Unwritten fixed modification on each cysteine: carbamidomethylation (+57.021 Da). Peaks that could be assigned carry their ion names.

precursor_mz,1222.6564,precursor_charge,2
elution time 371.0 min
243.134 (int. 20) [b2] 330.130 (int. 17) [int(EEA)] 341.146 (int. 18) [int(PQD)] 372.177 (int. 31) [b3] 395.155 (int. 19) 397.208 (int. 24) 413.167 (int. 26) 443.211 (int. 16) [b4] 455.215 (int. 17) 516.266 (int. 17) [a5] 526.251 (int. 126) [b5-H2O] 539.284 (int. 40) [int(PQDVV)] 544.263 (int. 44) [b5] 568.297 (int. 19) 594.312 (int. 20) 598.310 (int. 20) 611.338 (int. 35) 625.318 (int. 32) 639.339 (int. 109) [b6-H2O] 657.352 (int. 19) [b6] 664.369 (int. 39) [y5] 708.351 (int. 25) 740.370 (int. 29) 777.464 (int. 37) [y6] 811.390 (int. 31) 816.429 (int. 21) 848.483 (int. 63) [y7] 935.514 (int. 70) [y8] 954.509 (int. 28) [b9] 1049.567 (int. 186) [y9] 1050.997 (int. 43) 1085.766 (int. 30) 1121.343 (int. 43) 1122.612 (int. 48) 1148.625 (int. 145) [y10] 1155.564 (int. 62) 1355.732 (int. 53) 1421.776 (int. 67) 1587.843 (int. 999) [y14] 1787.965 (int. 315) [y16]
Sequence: LEEATIVTPQDVVNSALW[Dioxidation]LVSK
Probability correct: 85%
Lower-ranked matches: something unlisted - 15%
Mods: dioxidation on W18
Molecular formula: C109H178N26O37
Error: +5.6 ppm
Intensity explained: 78%
Backbone bonds with an ion: 13 of 21
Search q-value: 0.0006
Protein match: Pyruvate dehydrogenase E1 beta subunit,putative (BN1205_019750, B9Q6G0)
Protein positions: 441-462
Order not fixed by the main ion series: L1-E2, V7-T8, Q10-V12, W18-K22

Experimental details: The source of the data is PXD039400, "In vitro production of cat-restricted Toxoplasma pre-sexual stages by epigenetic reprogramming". The study's record names Homo sapiens and Toxoplasma gondii RH. Recorded for this sample: strain: RH AP2XII-1 mAID / AP2XI-2 mAID; material: infected human foreskin fibroblast cells; genotype: AP2XII-1 and AP2XI-2 conditional double knockdown (auxin-inducible degron); treatment: indole-3-acetic acid (AP2 depletion); time: 48 h; medium: DMEM with 10% fetal bovine serum. Protease: trypsin. Acquired on Q Exactive HF.